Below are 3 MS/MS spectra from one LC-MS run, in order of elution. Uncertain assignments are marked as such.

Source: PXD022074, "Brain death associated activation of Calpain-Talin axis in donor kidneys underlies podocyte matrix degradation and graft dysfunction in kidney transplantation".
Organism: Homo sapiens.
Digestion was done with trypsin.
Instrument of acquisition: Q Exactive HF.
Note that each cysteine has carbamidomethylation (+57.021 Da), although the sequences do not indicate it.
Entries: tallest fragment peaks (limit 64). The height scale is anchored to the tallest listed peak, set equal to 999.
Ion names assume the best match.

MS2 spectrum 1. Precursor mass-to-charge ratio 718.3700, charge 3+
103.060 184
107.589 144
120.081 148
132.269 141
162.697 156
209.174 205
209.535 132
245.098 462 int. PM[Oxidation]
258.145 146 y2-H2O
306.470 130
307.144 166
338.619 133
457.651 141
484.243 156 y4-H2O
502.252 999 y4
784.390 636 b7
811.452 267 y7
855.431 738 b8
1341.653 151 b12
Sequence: LAARQEDAPM[Oxidation]IEPLVPEEK isolated at M+1 (confidence 55%); else LAARQEDAP[Oxidation]MIEPLVPEEK isolated at M+1 (confidence 5%); else anything else (confidence 40%)

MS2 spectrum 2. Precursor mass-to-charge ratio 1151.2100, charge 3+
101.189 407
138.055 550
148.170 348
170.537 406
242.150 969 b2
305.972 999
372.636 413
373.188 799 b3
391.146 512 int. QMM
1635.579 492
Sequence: IQMMQLQSTDPYLDDFYYQNYFEKLEK isolated at M+1 (confidence 50%); else anything else (confidence 50%)

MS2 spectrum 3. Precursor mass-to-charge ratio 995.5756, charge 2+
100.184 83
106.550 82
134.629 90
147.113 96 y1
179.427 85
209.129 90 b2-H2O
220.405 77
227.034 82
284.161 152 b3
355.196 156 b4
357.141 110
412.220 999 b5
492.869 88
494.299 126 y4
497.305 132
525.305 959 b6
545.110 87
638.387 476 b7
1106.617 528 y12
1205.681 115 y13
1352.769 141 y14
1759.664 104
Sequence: [Acetyl]-IAGAGLLFVGGGIGGTILYAK (confidence 40%); else anything else (confidence 60%)